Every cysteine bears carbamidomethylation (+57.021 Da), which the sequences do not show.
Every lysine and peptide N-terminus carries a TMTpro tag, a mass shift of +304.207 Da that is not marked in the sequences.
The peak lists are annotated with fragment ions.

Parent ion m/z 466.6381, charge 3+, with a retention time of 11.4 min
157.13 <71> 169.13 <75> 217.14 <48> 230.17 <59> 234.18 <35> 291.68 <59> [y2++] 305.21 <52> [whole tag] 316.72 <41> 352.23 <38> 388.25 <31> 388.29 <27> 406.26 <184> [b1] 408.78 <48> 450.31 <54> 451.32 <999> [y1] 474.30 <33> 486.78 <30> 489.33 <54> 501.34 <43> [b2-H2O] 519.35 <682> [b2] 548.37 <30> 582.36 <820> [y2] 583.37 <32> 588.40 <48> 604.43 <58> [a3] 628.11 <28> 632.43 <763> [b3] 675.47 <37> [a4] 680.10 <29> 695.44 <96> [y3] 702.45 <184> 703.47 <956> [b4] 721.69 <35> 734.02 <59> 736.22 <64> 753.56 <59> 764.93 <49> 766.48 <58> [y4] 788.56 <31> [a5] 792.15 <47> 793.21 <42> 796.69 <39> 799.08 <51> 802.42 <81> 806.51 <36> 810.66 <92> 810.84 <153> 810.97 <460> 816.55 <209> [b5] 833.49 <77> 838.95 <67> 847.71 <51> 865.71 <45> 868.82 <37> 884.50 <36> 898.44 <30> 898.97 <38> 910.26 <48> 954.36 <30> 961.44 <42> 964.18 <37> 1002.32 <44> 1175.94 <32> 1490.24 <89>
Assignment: TILALMK
How sure: 0.99
Theoretical neutral mass: 1396.8973 Da | Bond coverage: 6 of 6 | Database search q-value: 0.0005 | Protein: Annexin A11 (ANXA11, P50995) | Position in protein: 265-271 | Organism: Homo sapiens | Order not shown by the fragments: none

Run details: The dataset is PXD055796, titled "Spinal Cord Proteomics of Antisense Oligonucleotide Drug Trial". This one is from Homo sapiens. Sample details: run type: fraction series; material: spinal cord tissue; extract: high-pH reversed-phase peptide fraction; fraction: 49. Proteolytic enzyme: trypsin. Fragment spectra were generated by HCD and measured on Orbitrap Astral.